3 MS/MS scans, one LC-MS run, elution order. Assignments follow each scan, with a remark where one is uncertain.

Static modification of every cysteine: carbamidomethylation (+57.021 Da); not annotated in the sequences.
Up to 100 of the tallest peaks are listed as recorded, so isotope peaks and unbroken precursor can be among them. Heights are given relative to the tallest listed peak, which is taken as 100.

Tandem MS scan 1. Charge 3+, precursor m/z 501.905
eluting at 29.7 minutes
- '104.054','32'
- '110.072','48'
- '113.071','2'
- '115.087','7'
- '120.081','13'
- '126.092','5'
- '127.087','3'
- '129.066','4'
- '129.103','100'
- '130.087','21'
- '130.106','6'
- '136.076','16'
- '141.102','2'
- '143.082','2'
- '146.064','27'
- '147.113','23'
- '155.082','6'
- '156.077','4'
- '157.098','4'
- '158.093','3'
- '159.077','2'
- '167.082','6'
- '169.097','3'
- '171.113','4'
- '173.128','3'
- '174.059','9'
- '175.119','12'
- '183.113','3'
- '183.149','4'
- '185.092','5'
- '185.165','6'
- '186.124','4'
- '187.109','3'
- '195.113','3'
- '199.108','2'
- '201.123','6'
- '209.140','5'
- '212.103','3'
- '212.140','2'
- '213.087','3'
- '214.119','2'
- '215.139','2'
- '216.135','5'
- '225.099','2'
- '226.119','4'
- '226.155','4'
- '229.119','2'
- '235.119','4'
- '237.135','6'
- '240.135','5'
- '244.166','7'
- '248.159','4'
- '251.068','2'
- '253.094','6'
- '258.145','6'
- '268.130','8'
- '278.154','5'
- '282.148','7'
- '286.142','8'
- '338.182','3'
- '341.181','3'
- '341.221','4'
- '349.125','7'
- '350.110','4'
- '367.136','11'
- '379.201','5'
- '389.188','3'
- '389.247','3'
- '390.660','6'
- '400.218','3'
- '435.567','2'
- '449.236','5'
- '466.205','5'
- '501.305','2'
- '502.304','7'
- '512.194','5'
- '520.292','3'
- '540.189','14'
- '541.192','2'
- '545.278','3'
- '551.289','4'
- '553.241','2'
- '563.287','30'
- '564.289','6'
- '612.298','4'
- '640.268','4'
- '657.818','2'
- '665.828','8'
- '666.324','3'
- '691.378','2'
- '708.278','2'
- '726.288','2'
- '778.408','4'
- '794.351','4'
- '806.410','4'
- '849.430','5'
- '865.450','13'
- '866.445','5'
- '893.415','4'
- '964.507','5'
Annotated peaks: 147.113 y1, 278.154 y2, 379.201 y3, 563.287 y5, 282.148 y5^2, 691.378 y6, 778.408 y7, 865.450 y8, 964.507 y9, 551.289 y10^2, 540.189 b4, 726.288 b6, 129.103 y1-H2O, 130.087 y1-NH3, 545.278 y5-H2O, 708.278 b6-H2O, 268.130 internal PST-H2O, 286.142 internal PST, 400.218 internal SSKP, 104.054 imm. M, 110.072 imm. H, 130.106 y1-H2O 13C, 541.192 b4 13C, 564.289 y5 13C, 866.445 y8 13C
Plausible peptides:
1. (+43.01)-MNNHVSSKPSTMK (confidence 99%)
PTMs: carbamylation on the N-terminus | Molecular formula: C60H102N20O21S2 | Calculated monoisotopic mass: 1502.6970 Da | Matched intensity: 50% | Protein's organism: Homo sapiens

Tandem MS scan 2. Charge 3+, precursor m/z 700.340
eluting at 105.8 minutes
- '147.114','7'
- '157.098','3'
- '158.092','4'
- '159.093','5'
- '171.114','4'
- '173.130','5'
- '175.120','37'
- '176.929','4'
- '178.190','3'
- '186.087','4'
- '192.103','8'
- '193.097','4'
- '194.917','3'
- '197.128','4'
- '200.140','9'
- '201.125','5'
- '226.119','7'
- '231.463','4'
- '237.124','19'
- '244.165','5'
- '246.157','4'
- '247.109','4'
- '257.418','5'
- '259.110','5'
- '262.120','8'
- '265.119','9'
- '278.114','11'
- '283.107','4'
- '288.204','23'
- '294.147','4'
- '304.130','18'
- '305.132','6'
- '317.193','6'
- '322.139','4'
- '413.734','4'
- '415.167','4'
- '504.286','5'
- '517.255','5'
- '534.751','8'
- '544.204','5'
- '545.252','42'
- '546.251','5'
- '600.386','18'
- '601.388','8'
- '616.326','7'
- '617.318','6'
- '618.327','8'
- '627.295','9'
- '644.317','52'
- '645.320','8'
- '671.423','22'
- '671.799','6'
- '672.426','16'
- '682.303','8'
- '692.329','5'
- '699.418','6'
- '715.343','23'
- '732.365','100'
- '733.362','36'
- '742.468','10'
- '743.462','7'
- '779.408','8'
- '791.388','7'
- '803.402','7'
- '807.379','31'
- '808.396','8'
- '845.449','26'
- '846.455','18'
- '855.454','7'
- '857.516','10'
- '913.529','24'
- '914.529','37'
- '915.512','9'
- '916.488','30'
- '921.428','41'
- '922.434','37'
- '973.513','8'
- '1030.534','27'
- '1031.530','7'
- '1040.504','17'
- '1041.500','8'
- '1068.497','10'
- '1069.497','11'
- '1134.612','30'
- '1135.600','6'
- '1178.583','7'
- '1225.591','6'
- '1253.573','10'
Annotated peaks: 175.120 y1, 288.204 y2, 504.286 y4, 618.327 y5, 732.365 y6, 845.449 y7, 916.488 y8, 1030.534 y9, 545.252 b4, 644.317 b5, 807.379 b6, 921.428 b7, 1068.497 b8, 534.751 b8^2, 1253.573 b10, 627.295 b10^2, 158.092 y1-NH3, 715.343 y6-NH3, 517.255 a4, 616.326 a5, 1040.504 a8, 186.087 internal NA, 262.120 internal NF, 278.114 internal YN, 546.251 b4 13C, 645.320 b5 13C, 733.362 y6 13C, 846.455 y7 13C, 922.434 b7 13C, 1031.530 y9 13C, 1041.500 a8 13C, 1069.497 b8 13C
Plausible peptides:
1. RMQEVYNFNAINNSEIR with an M+1 precursor (confidence 70%)
2. RMQEVYNFN(+0.98)AINNSEIR (confidence 20%)
Protein's organism: Homo sapiens

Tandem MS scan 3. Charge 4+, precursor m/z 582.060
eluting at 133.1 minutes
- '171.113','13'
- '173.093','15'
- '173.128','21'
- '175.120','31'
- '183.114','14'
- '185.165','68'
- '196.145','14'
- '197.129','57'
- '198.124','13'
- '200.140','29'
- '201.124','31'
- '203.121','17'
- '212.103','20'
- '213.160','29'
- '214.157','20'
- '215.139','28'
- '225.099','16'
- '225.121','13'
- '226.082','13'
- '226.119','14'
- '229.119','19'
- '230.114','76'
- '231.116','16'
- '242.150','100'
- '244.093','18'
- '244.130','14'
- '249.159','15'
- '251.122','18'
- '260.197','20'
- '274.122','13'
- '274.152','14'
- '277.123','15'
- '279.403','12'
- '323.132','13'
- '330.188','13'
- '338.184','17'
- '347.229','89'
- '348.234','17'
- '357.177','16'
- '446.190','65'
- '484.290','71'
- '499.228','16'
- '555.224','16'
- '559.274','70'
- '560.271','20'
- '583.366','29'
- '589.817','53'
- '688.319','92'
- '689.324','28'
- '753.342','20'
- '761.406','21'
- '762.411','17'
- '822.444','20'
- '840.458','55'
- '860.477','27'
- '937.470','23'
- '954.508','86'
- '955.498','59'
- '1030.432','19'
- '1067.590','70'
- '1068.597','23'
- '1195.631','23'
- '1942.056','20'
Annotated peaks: 260.197 y2, 347.229 y3, 484.290 y4, 840.458 y7, 954.508 y8, 1067.590 y9, 1195.631 y10, 446.190 b4, 559.274 b5, 688.319 b6, 822.444 y7-H2O, 937.470 y8-NH3, 589.817 y10-NH3^2, 173.128 internal SL-CO, 183.114 internal SL-H2O, 185.165 internal VI-CO, 201.124 internal SL, 212.103 internal TQ-H2O, 213.160 internal VI, 214.157 internal IQ-CO, 225.099 internal HS, 226.082 internal NE-H2O, 229.119 internal DL, 230.114 internal TQ, 242.150 internal IQ, 244.093 internal NE, 244.130 internal DK, 338.184 internal HSL, 357.177 internal LNE, 231.116 internal TQ 13C, 348.234 y3 13C, 689.324 b6 13C, 1068.597 y9 13C
Plausible peptides:
1. SDKDLETQVIQLNEQVHSLK with an M+1 precursor (confidence 90%)
PTMs: none | Molecular formula: C99H166N28O36 | Calculated monoisotopic mass: 2323.2020 Da | Matched intensity: 68% | Protein's organism: Homo sapiens

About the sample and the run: Species of origin: Homo sapiens. Conditions of this sample: material: colon mucosa biopsy (sigmoid); clinical group: healthy control; method: nanoLC C18, Q Exactive Plus, positive DDA, label-free. Proteolysis was carried out with trypsin. Acquired with HCD fragmentation.